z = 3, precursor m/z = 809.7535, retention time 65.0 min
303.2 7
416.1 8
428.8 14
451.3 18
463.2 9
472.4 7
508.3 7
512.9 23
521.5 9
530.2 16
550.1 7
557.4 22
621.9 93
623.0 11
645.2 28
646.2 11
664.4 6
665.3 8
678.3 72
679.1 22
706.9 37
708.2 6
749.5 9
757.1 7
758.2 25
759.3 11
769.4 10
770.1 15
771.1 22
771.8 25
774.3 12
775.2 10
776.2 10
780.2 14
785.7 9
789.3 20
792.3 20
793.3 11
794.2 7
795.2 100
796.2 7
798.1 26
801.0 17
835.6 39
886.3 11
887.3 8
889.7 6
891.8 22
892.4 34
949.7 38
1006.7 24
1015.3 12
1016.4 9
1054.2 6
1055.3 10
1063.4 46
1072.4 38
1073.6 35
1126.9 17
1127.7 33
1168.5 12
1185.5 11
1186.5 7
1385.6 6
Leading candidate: [+304.2071]-K[+100.0160]HADSVAELGEQIDNLQR (fair)
Peak identities: {"303.2": "y2", "416.1": "y3", "428.8": "b4^2", "472.4": "b5^2", "508.3": "y8^2", "530.2": "y4", "557.4": "b7^2 or b12^3", "621.9": "b8^2", "645.2": "y5", "646.2": "y5 13C", "678.3": "b9^2", "706.9": "b10^2", "758.2": "y6", "759.3": "y6 13C", "771.8": "b11^2", "835.6": "b12^2", "886.3": "y7", "892.4": "b13^2", "949.7": "b14^2", "1006.7": "b15^2", "1015.3": "y8", "1016.4": "y8 13C", "1063.4": "b16^2", "1072.4": "y9", "1126.9": "b17^2", "1168.5": "y10-NH3", "1185.5": "y10", "1186.5": "y10 13C", "1385.6": "y12"}

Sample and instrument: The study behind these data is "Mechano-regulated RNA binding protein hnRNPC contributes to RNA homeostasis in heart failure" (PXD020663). The sample was sourced from Homo sapiens. Proteins were digested with trypsin. MS2 spectra: CID, acquired on Orbitrap Fusion Lumos. MS2 resolution: low (0.5 m/z tolerance).